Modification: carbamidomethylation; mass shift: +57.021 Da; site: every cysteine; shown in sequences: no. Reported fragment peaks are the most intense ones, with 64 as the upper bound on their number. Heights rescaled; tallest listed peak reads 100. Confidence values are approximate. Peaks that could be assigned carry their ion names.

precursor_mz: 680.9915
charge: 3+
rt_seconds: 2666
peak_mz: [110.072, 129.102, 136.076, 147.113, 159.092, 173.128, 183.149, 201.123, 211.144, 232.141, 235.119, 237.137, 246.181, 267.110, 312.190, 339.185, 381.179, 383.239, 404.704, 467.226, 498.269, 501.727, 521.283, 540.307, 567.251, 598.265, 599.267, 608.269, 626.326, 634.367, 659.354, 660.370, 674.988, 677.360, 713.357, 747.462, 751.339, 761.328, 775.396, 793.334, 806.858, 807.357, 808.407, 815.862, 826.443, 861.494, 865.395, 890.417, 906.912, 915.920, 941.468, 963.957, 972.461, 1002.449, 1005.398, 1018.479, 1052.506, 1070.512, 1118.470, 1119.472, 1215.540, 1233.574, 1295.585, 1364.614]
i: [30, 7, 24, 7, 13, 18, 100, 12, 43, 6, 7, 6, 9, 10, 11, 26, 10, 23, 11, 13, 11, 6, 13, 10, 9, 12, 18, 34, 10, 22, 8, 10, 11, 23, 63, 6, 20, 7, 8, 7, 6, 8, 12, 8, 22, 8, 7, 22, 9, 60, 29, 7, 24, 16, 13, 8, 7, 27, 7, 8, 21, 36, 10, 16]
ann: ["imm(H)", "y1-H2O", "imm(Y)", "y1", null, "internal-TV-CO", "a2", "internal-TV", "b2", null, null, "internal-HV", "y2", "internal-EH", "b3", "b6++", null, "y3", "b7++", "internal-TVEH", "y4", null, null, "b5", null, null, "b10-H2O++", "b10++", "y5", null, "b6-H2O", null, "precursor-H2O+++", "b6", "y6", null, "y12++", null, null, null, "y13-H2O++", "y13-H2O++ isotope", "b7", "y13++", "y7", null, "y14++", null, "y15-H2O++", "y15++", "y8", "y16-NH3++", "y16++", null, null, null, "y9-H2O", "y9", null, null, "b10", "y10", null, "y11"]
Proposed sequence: PLTVEHMYEDISQDHVK, probability 90%
Mods: none
Molecular formula: C89H137N23O30S
Mass error: -4.7 ppm
Cleavages seen: 16 of 16
Species: Homo sapiens
Residues the ladder does not order: none

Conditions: Sample source (organism): Homo sapiens. Frag. method: HCD.